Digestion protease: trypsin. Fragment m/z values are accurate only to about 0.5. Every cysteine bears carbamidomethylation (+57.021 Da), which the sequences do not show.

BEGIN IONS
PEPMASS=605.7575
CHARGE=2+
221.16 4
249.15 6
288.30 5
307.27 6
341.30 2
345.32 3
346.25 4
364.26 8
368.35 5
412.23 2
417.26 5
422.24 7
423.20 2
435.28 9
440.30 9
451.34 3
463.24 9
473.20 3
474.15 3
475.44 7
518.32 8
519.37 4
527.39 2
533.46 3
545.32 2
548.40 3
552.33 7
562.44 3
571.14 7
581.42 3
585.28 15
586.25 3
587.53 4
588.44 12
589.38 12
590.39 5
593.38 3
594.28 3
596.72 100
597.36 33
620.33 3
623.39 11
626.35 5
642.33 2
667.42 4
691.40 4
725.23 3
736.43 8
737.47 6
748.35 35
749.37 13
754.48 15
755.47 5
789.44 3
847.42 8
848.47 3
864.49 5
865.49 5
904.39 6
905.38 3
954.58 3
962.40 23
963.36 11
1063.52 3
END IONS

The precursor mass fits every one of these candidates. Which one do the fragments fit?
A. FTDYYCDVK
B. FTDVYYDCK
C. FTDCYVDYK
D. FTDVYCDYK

It is B, FTDVYYDCK. Series b and y, matched ions: 6 for A, 13 for B, 5 for C and 9 for D.

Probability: 99%
Peaks accounted for: a2 at 221.16, b2 at 249.15, y2 at 307.27, b3-H2O at 346.25, b3 at 364.26, y3 at 422.24, y3 isotope at 423.20, a4 at 435.28, b4 at 463.24, y4 at 585.28, y4 isotope at 586.25, precursor-H2O^2+ at 596.72, b5 at 626.35, y5 at 748.35, y5 isotope at 749.37, b6 at 789.44, y6 at 847.42, y6 isotope at 848.47, b7 at 904.39, b7 isotope at 905.38, y7 at 962.40, y7 isotope at 963.36, y8 at 1063.52